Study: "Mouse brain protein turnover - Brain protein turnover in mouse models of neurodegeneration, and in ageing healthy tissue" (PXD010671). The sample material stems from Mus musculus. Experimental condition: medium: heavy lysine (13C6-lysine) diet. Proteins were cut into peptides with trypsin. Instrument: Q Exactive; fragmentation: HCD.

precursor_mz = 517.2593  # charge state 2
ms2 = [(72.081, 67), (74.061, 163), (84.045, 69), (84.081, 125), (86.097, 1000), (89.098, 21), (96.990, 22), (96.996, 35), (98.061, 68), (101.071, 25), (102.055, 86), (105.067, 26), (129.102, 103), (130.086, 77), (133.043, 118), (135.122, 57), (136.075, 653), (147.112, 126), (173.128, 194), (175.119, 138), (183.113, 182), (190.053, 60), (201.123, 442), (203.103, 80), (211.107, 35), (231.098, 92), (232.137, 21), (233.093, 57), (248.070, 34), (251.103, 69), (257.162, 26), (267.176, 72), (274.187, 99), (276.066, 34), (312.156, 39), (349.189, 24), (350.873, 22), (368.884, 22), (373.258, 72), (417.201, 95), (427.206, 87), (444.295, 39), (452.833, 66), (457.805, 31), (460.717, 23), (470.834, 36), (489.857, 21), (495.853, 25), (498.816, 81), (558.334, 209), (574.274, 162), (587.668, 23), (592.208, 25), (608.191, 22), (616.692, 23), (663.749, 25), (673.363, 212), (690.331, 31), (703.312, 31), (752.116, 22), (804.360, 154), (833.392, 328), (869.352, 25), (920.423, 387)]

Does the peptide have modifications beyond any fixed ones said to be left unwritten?
Yes, the peptide carries carbamidomethylation on C3.

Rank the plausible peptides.
ISC[Carbamidomethyl]DNAVVR (99%)

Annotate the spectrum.
72.08	V immonium
86.10	L/I immonium
133.04	C(cam) immonium
173.13	a_2
175.12	y_1
183.11	b_2-18
201.12	b_2
248.07	internal SC[Carbamidomethyl]
257.16	y_2-17
274.19	y_2
276.07	internal C[Carbamidomethyl]D
373.26	y_3
417.20	y_7(2+)
444.30	y_4
460.72	y_8(2+)
558.33	y_5
673.36	y_6
833.39	y_7
920.42	y_8

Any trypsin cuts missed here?
No missed cleavages.

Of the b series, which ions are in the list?
b2.

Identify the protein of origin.
Corticotropin-releasing factor-binding protein (Crhbp, Q60571), residues 275 to 283.